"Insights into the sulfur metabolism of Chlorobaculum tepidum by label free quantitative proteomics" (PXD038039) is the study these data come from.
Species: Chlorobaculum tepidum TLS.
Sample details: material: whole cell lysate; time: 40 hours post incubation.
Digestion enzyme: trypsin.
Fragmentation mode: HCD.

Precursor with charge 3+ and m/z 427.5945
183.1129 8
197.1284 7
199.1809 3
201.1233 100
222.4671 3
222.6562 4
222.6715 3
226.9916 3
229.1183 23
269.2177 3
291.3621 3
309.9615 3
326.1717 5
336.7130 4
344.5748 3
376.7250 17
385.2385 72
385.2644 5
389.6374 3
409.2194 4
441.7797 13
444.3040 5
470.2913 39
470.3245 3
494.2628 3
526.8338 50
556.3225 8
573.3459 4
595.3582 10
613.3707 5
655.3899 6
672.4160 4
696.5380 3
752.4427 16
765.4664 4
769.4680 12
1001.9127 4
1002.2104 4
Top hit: DLLGLPVELRR (99%)
Elemental formula: C57H101N17O16; Calculated monoisotopic mass: 1279.7612 Da; Matched intensity: 85%; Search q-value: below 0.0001; Taxon: Chlorobaculum tepidum; Residues the ladder does not order: D1-L2, L9-R11
Interpreted peaks:
183.1129 8 unknown
197.1284 7 PV internal
199.1809 3 unknown
201.1233 100 a2
222.4671 3 unknown
222.6562 4 y3^2+
222.6715 3 unknown
226.9916 3 unknown
229.1183 23 b2
269.2177 3 unknown
291.3621 3 unknown
309.9615 3 unknown
326.1717 5 PVE internal
336.7130 4 y5^2+
344.5748 3 unknown
376.7250 17 y6-NH3^2+
385.2385 72 y6^2+
385.2644 5 unknown
389.6374 3 unknown
409.2194 4 unknown
441.7797 13 y7^2+
444.3040 5 y3
470.2913 39 y8^2+
470.3245 3 unknown
494.2628 3 unknown
526.8338 50 y9^2+
556.3225 8 y4-NH3
573.3459 4 y4
595.3582 10 PVELR internal
613.3707 5 unknown
655.3899 6 y5-NH3
672.4160 4 y5
696.5380 3 unknown
752.4427 16 y6-NH3
765.4664 4 unknown
769.4680 12 y6
1001.9127 4 unknown
1002.2104 4 unknown